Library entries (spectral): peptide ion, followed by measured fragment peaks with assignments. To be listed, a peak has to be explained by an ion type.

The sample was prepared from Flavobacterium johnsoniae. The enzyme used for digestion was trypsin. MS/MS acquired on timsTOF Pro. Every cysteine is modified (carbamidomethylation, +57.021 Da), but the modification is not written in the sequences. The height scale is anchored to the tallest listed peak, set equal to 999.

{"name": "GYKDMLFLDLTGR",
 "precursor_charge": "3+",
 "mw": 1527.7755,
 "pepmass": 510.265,
 "mz": [232.136, 261.162, 333.187, 360.157, 446.268, 464.216, 488.253, 507.228, 533.287, 543.287, 544.281, 561.298, 595.255, 674.384, 680.346, 708.339, 821.454, 827.414, 855.408],
 "height": [33, 39, 214, 50, 340, 76, 99, 31, 22, 23, 117, 999, 250, 518, 34, 410, 167, 71, 321],
 "label": ["y2", "internal LF", "y3", "internal DML", "y4", "b4", "internal KDML", "internal DMLF", "y9^2", "y5-H2O", "y5-NH3", "y5", "b5", "y6", "a6", "b6", "y7", "a7", "b7"]}
Confidence: 99%

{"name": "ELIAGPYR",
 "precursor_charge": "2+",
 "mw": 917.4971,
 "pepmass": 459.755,
 "mz": [215.138, 338.204, 427.259, 435.241, 475.233, 492.258, 546.273, 563.294, 563.322, 676.380, 789.470],
 "height": [79, 31, 22, 87, 46, 769, 50, 999, 40, 881, 27],
 "label": ["a2", "b3-H2O", "b4", "y3", "y4-NH3", "y4", "y5-NH3", "y5", "b6-H2O", "y6", "y7"]}
Confidence: 99%

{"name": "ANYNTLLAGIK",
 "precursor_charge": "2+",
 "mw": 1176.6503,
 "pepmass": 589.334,
 "mz": [388.251, 501.341, 545.300, 545.800, 614.420, 715.470, 829.519, 992.580],
 "height": [253, 148, 110, 141, 434, 999, 557, 540],
 "label": ["y4", "y5", "y10-NH3^2", "y10-NH3^2 isotope", "y6", "y7", "y8", "y9"]}
Confidence: 99%